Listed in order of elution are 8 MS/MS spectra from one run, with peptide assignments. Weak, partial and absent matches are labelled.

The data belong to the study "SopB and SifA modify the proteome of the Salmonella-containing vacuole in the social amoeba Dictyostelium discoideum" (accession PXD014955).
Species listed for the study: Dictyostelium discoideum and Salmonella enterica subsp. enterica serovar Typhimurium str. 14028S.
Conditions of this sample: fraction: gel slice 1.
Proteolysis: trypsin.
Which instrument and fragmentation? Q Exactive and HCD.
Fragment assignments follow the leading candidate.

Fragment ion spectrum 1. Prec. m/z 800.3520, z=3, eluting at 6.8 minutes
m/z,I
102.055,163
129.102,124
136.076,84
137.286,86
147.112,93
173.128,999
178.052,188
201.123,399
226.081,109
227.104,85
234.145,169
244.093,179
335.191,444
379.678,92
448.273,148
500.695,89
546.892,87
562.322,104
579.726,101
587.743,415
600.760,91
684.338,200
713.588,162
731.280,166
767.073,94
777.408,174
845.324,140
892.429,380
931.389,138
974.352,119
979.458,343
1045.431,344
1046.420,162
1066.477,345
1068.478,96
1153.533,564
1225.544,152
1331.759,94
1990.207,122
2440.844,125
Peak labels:
| m/z | ion |
|---|---|
| 173.128 | a2 |
| 1153.533 | y11 |
| 335.191 | y3 |
| 587.743 | b10++ |
| 201.123 | b2 |
| 892.429 | y8 |
| 1045.431 | b9 |
| 979.458 | y9 |
| 244.093 | int EN |
| 777.408 | y7 |
| 234.145 | y2 |
| 102.055 | imm E |
| 448.273 | y4 |
| 931.389 | b8 |
| 129.102 | y1-H2O |
| 226.081 | int EN-H2O |
| 562.322 | y5 |
| 147.112 | y1 |
Top hit: SINKDEDENEASSSDTNNITSK as its M+1 isotope (confidence 0.90); alternatively SINKDEDEN(deam)EASSSDTNNITSK (confidence 0.05)
The extra dalton could be deamidation or an isotope peak.
Modified residues: none; Monoisotopic mass: 2397.0415 Da; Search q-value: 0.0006; Protein's organism: Dictyostelium discoideum

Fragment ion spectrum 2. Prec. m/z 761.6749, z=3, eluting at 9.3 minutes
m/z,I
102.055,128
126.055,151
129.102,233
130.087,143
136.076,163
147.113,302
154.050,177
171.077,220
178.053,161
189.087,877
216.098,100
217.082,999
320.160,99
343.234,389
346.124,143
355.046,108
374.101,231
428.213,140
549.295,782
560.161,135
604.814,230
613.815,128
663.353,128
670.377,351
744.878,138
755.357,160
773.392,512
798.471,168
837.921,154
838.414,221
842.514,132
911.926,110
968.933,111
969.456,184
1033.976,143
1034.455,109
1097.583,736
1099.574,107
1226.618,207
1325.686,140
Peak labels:
| m/z | ion |
|---|---|
| 217.082 | b2 |
| 189.087 | a2 |
| 549.295 | y10++ |
| 1097.583 | y10 |
| 773.392 | y14++ |
| 343.234 | y3 |
| 670.377 | y6 |
| 147.113 | y1 |
| 129.102 | y1-H2O |
| 604.814 | y11-H2O++ |
| 1226.618 | y11 |
| 798.471 | y7 |
| 136.076 | imm Y |
| 837.921 | y15++ |
| 130.087 | y1-NH3 |
| 346.124 | b3 |
| 1325.686 | y12 |
| 428.213 | int PSDK |
| 744.878 | y13++ |
| 613.815 | y11++ |
| 663.353 | y12++ |
| 102.055 | imm E |
| 968.933 | y17++ |
| 320.160 | int GYV |
Top hit: SEEDM(ox)EGYVEPSDKPTEPVK as its M+1 isotope (confidence 0.99)
Modified residues: oxidation on M5; Monoisotopic mass: 2280.9944 Da; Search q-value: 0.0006; Protein's organism: Dictyostelium discoideum

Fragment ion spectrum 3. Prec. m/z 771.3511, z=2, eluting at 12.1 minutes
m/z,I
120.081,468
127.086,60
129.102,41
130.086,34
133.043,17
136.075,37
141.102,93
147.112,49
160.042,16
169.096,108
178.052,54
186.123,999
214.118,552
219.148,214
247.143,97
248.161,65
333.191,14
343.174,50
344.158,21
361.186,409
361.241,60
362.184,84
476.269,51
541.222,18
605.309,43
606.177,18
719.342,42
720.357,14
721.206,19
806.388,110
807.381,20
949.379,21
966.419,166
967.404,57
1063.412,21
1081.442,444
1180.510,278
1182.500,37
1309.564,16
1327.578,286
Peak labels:
| m/z | ion |
|---|---|
| 186.123 | a2 |
| 214.118 | b2 |
| 120.081 | imm F |
| 1081.442 | y9 |
| 361.186 | b3 |
| 1327.578 | y11 |
| 1180.510 | y10 |
| 219.148 | int VF-CO |
| 966.419 | y8 |
| 806.388 | y7 |
| 247.143 | int VF |
| 248.161 | y2 |
| 361.241 | y3 |
| 476.269 | y4 |
| 343.174 | b3-H2O |
| 147.112 | y1 |
| 605.309 | y5 |
| 129.102 | y1-H2O |
| 130.086 | y1-NH3 |
| 344.158 | b3-NH3 |
| 949.379 | y8-NH3 |
| 541.222 | y9++ |
| 133.043 | imm C(cam) |
| 1309.564 | y11-H2O |
| 333.191 | a3 |
Top hit: NVFVDC(cam)SNEDLTK as its M+1 isotope (confidence 0.99)
Modified residues: carbamidomethylation on C6; Monoisotopic mass: 1539.6875 Da; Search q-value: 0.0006; Protein's organism: Dictyostelium discoideum

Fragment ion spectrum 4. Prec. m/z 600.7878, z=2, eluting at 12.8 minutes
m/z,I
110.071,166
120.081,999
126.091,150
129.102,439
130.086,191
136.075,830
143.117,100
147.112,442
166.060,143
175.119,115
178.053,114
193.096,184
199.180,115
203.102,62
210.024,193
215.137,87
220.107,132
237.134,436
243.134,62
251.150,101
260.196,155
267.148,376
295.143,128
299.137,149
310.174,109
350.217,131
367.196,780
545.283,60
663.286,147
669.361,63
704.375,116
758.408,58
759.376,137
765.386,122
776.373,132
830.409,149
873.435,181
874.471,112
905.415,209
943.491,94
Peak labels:
| m/z | ion |
|---|---|
| 120.081 | imm F |
| 147.112 | y1 |
| 129.102 | y1-H2O |
| 267.148 | a2 |
| 905.415 | y8 |
| 130.086 | y1-NH3 |
| 663.286 | y6 |
| 776.373 | y7 |
| 295.143 | b2 |
Top hit: FFEIDENTGK as its M+1 isotope (confidence 0.65); alternatively anything else (confidence 0.35)

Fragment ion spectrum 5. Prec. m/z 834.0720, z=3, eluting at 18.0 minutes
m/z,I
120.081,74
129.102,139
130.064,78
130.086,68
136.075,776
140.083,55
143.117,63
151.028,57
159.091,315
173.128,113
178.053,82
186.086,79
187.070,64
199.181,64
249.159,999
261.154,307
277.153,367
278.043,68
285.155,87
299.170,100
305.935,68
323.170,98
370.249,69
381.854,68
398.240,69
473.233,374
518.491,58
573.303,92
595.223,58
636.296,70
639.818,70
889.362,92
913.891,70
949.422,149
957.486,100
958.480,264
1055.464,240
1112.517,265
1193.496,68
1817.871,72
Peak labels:
| m/z | ion |
|---|---|
| 249.159 | a2 |
| 136.075 | imm Y |
| 473.233 | y4 |
| 277.153 | b2 |
| 261.154 | y2 |
| 949.422 | y8 |
| 129.102 | y1-H2O |
| 299.170 | int IGQ |
| 285.155 | int GQV |
| 186.086 | int GQ |
| 120.081 | imm F |
| 636.296 | y5 |
| 398.240 | int IGQV |
| 130.086 | y1-NH3 |
Top hit: YIIGQVIEEDFKDPSEYPDNK as its M+1 isotope (confidence 0.90)
Modified residues: none; Monoisotopic mass: 2498.1853 Da; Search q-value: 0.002; Protein's organism: Dictyostelium discoideum

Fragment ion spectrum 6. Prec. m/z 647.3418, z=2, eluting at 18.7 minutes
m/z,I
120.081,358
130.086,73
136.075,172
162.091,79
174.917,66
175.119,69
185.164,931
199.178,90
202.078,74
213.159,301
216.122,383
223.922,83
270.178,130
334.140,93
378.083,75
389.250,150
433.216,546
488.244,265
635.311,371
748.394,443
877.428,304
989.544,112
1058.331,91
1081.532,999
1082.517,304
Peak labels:
| m/z | ion |
|---|---|
| 1081.532 | y9 |
| 185.164 | a2 |
| 748.394 | y6 |
| 635.311 | y5 |
| 120.081 | imm F |
| 877.428 | y7 |
| 213.159 | b2 |
| 488.244 | y4 |
| 270.178 | b3 |
| 334.140 | int GFE |
| 175.119 | y1 |
Top hit: IVGFEIFPTS(fo)R (confidence 0.60); alternatively IVGFEIFPT(fo)SR (confidence 0.25)
The fragments leave the site open.
Protein's organism: Dictyostelium discoideum

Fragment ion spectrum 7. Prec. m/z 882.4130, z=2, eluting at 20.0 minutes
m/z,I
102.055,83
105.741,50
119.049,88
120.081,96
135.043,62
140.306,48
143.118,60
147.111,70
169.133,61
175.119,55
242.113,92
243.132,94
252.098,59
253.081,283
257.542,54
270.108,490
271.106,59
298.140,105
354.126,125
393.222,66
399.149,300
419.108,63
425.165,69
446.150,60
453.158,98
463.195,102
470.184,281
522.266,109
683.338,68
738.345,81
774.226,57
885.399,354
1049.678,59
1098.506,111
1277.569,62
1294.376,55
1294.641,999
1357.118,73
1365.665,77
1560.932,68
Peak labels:
| m/z | ion |
|---|---|
| 1294.641 | y11 |
| 270.108 | b2 |
| 885.399 | y7 |
| 399.149 | b3 |
| 470.184 | b4 |
| 1098.506 | y9 |
| 522.266 | y4 |
| 298.140 | int PEA |
| 120.081 | imm F |
| 242.113 | a2 |
| 102.055 | imm E |
| 738.345 | y6 |
| 1365.665 | y12 |
| 683.338 | y12++ |
| 393.222 | y3 |
| 252.098 | b2-H2O |
| 175.119 | y1 |
Top hit: D(cam)PEAPVNVFTDEFAR (confidence 0.55); alternatively (cam)-DPEAPVNVFTDEFAR (confidence 0.20); alternatively anything else (confidence 0.25)
The fragments leave the site open.

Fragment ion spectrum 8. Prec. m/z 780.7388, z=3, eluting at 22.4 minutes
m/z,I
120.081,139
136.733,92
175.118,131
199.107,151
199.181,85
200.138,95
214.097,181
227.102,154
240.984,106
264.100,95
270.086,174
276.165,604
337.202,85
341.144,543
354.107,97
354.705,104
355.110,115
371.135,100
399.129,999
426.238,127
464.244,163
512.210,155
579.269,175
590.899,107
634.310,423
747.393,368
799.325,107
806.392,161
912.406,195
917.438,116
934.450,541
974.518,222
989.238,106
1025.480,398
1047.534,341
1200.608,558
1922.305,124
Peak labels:
| m/z | ion |
|---|---|
| 276.165 | y2 |
| 1200.608 | y11 |
| 341.144 | int PEN |
| 634.310 | y6 |
| 1025.480 | b9 |
| 747.393 | y7 |
| 1047.534 | y19-H2O++ |
| 974.518 | y9 |
| 912.406 | b8 |
| 227.102 | b2 |
| 199.107 | a2 |
| 175.118 | y1 |
| 799.325 | b7 |
Top hit: EPVDPTC(cam)ILIPENIISGVDTR as its M+2 isotope (confidence 0.98)
Modified residues: carbamidomethylation on C7; Monoisotopic mass: 2337.1886 Da; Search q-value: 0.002